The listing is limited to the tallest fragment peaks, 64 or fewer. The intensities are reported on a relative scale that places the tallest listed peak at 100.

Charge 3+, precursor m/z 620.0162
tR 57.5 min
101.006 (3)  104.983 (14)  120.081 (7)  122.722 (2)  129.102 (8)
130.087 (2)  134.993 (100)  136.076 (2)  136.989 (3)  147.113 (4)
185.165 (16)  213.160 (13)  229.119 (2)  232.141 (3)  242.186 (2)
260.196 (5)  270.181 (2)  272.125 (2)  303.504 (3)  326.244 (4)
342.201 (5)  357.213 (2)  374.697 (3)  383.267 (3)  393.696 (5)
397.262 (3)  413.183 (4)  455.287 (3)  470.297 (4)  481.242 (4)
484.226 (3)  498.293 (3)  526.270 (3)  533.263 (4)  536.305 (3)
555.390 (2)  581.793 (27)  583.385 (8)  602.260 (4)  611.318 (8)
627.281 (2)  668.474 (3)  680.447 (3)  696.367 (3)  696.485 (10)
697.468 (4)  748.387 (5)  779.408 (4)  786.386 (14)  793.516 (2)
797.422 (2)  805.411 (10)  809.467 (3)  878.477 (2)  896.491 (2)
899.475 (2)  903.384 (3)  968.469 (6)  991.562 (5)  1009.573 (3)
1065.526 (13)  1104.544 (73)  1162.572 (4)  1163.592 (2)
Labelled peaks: 120.081 imm. F, 129.102 y1-H2O+, 130.087 y1-NH3+, 136.076 imm. Y, 147.113 y1+, 242.186 b2+, 260.196 y2+, 342.201 internal-DLI, 357.213 b3+, 374.697 y6++, 397.262 b7++, 455.287 internal-DLIL, 470.297 b4+, 533.263 y9++, 536.305 y4+, 555.390 a5+, 581.793 y10++, 583.385 b5+, 627.281 internal-PPYGPD, 748.387 y6+, 793.516 b7+, 805.411 y7+, 968.469 y8+, 1065.526 y9+, 1162.572 y10+
Putative IDs: {"LKDLILPPYGPDFELK": 0.99}
Molecular formula: C90H140N18O24
Calculated monoisotopic mass: 1857.0288 Da
Precursor mass error: -1.1 ppm
Intensity explained: 28%
Bond coverage: 12 of 15
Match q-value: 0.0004
Order not fixed by the main ion series: L1-K2, P11-D12, F13-E14

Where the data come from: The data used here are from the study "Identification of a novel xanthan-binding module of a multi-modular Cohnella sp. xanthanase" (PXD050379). The sample derives from Cohnella sp. Experimental condition: strain: 56 VKM B-36720; genome: JAZDQE000000000; material: culture supernatant (secretome); extract: in-gel tryptic digest. The digestion used trypsin. The instrument was Q Exactive HF, and the fragmentation method was HCD.